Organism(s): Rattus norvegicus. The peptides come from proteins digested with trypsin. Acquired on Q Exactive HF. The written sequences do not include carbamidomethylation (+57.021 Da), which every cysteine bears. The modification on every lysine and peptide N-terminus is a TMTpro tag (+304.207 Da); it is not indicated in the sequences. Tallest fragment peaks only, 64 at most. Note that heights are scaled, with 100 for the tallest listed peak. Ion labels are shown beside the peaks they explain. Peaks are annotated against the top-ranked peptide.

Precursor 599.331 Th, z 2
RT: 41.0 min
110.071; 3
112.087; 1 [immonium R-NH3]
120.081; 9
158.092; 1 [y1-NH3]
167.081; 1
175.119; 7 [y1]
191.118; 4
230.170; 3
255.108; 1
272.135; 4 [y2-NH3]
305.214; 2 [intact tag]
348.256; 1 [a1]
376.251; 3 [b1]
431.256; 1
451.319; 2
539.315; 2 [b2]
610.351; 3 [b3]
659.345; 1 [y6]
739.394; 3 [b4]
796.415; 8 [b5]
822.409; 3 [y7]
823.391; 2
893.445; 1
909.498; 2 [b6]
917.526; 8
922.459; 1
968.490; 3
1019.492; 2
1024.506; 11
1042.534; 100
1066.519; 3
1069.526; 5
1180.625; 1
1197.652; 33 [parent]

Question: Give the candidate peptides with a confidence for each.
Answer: AYAEGINR
Certainty: confident
Other contenders: n/a

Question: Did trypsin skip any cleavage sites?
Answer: No.